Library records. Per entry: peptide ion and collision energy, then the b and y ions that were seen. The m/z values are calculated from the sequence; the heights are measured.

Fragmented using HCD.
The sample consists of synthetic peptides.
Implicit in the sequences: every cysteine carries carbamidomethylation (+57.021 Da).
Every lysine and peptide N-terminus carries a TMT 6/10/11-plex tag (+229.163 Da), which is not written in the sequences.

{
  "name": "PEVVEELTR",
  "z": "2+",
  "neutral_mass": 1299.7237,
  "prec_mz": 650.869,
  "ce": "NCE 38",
  "MZ": [175.119, 276.167, 327.223, 389.251, 456.266, 518.293, 555.334, 647.336, 654.402, 746.404, 783.445, 845.473, 912.488, 974.515, 1025.572],
  "height": [100, 12, 2, 52, 59, 42, 49, 11, 50, 16, 54, 24, 64, 8, 15],
  "annotation": ["y1+", "y2+", "b1+", "y3+", "b2+", "y4+", "b3+", "y5+", "b4+", "y6+", "b5+", "y7+", "b6+", "y8+", "b7+"]
}

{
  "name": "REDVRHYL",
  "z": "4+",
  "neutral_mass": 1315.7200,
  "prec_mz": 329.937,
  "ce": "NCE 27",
  "MZ": [132.102, 193.639, 258.161, 294.666, 295.165, 295.842, 315.674, 341.528, 344.200, 395.882, 443.259, 511.788, 588.325, 630.341, 729.409, 885.510],
  "height": [14, 4, 7, 1, 8, 21, 100, 56, 24, 12, 74, 12, 2, 7, 2, 1],
  "annotation": ["y1+", "b1++", "b2++", "y4++", "y2+", "b5+++", "b3++", "b6+++", "y5++", "b7+++", "b5++", "b6++", "y4+", "b3+", "b4+", "b5+"]
}

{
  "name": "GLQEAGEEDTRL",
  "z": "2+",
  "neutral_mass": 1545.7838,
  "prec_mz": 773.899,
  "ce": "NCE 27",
  "MZ": [287.192, 389.251, 400.276, 504.278, 528.334, 633.320, 657.377, 708.352, 728.414, 785.435, 819.384, 890.421, 914.478, 1019.464, 1043.521, 1147.523, 1158.548],
  "height": [2, 100, 4, 3, 4, 5, 7, 10, 4, 1, 2, 4, 5, 1, 2, 1, 38],
  "annotation": ["b1+", "y3+", "b2+", "y4+", "b3+", "y5+", "b4+", "b11++", "b5+", "b6+", "y7+", "y8+", "b7+", "y9+", "b8+", "y10+", "b9+"]
}

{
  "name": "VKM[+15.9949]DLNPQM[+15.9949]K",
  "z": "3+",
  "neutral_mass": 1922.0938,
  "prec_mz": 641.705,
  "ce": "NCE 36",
  "MZ": [326.189, 329.239, 343.752, 374.715, 376.276, 474.783, 523.311, 531.325, 588.347, 636.873, 651.370, 700.902, 748.422, 862.465, 948.559, 975.549, 1061.643, 1175.686],
  "height": [4, 15, 8, 65, 46, 100, 35, 23, 96, 4, 12, 12, 58, 12, 8, 15, 4, 27],
  "annotation": ["y3++", "b1+", "b2++", "y4++", "y1+", "b4++", "y2+", "b5++", "b6++", "b7++", "y3+", "b8++", "y4+", "y5+", "b4+", "y6+", "b5+", "b6+"]
}

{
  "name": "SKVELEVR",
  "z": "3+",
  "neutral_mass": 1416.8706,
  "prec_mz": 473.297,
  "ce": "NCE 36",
  "MZ": [175.119, 274.187, 317.202, 337.734, 387.268, 403.230, 451.789, 508.331, 516.314, 551.345, 572.853, 622.387, 645.357, 744.425, 902.571, 1144.698],
  "height": [44, 87, 3, 5, 8, 1, 57, 36, 11, 6, 100, 13, 6, 6, 2, 1],
  "annotation": ["y1+", "y2+", "b1+", "b2++", "b3++", "y3+", "b4++", "b5++", "y4+", "y7++", "b6++", "b7++", "y5+", "y6+", "b4+", "b6+"]
}

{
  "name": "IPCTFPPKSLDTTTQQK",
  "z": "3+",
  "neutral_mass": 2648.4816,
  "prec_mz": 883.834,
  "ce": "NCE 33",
  "MZ": [343.254, 376.276, 440.307, 504.334, 600.338, 632.393, 700.412, 701.385, 733.441, 743.928, 800.470, 804.472, 834.488, 848.454, 852.998, 857.984, 901.525, 935.536, 945.507, 975.059, 1025.583, 1050.563, 1073.585, 1105.598, 1154.125, 1163.647, 1250.679, 1607.937, 1704.990, 1802.042],
  "height": [100, 32, 1, 15, 5, 10, 4, 12, 12, 2, 3, 4, 8, 15, 14, 9, 67, 30, 2, 8, 5, 11, 2, 4, 34, 6, 13, 3, 6, 7],
  "annotation": ["b1+", "y1+", "b2+", "y2+", "b3+", "y3+", "b8++", "b4+", "y4+", "b9++", "b10++", "y10++", "y5+", "b5+", "y11++", "b11++", "y12++", "y6+", "b6+", "y13++", "y14++", "y7+", "b15++", "y15++", "y16++", "y8+", "y9+", "y10+", "y11+", "y12+"]
}

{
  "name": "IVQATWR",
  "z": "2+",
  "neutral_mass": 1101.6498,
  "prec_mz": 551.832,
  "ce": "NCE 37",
  "MZ": [175.119, 343.254, 361.198, 442.323, 462.246, 533.283, 570.381, 641.418, 661.342, 742.466, 760.410],
  "height": [100, 51, 9, 33, 4, 11, 53, 52, 15, 58, 61],
  "annotation": ["y1+", "b1+", "y2+", "b2+", "y3+", "y4+", "b3+", "b4+", "y5+", "b5+", "y6+"]
}